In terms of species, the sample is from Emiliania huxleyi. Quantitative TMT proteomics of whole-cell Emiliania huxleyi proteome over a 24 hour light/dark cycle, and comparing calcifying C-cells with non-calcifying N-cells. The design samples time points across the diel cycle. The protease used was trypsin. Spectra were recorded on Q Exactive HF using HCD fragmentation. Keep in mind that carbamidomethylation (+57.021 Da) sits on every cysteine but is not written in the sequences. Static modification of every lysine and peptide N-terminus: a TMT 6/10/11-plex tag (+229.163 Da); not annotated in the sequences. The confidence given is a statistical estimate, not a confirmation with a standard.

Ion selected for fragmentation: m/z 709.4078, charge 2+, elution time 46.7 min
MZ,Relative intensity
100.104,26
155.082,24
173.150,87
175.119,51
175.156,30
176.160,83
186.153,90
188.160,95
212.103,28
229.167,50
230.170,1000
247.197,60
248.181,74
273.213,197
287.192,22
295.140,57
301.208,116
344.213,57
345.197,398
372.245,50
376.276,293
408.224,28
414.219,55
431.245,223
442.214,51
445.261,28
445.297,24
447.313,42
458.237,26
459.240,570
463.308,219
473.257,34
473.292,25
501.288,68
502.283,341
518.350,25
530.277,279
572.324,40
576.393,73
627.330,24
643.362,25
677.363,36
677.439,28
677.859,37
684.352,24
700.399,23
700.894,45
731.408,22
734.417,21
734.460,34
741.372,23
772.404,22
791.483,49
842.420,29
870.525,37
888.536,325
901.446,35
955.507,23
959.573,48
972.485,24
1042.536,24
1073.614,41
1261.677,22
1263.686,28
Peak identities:
- 230.170: cleaved tag
- 459.240: b2
- 345.197: b1
- 502.283: a3
- 888.536: y7
- 376.276: y1
- 530.277: b3
- 431.245: a2
- 463.308: y2
- 576.393: y3
- 442.214: b2-NH3
- 791.483: y6
- 959.573: y8
- 700.894: parent-NH3++
- 1073.614: y9
- 870.525: y7-H2O
- 734.460: y5
- 842.420: b7
- 677.439: y4
- 212.103: internal-PGG
- 684.352: b5
- 445.297: y2-H2O
- 155.082: internal-PG
- 1042.536: b9
- 627.330: b4
- 955.507: b8
- 700.399: parent-H2O++
- 741.372: b6
First choice: DNAPGGTLSK, confident, 99%
Modifications: only the fixed ones; Calculated mass: 1416.7978 Da; Error: +2.3 ppm; Bonds covered: 9 of 9; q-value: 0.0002; Protein's organism: Emiliania huxleyi; Measured neutral mass: 1416.801 Da; Order not shown by the fragments: none